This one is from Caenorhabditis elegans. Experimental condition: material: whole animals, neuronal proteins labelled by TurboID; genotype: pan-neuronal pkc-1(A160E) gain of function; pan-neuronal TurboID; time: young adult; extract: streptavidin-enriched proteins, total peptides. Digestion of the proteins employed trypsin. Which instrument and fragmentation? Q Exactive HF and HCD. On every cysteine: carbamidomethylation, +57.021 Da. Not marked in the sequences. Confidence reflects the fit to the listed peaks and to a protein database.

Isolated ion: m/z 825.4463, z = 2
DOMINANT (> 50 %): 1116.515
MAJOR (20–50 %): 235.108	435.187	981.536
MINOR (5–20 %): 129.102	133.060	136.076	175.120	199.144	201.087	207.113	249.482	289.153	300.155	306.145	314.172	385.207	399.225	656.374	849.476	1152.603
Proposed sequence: VVDALGNPIDGKGPIAN (confidence 90%)
PTMs: none | Elemental formula: C72H120N20O24 | Theoretical neutral mass: 1648.8784 Da | Mass error: -0.2 ppm | Explained intensity: 33% | Backbone bonds with an ion: 7 of 16 | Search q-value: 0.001 | Observed mass: 1648.878 Da | Specificity: one end was not made by the enzyme | Residues whose order the peaks leave open: G6-N7, P8-D10, G11-A16
Interpreted peaks: 981.536 [y10]; 385.207 [b4]; 300.155 [y3-NH3]; 314.172 [b3]; 1152.603 [y12]; 399.225 [internal VDAL]; 656.374 [y7]; 199.144 [b2]; 133.060 [y1]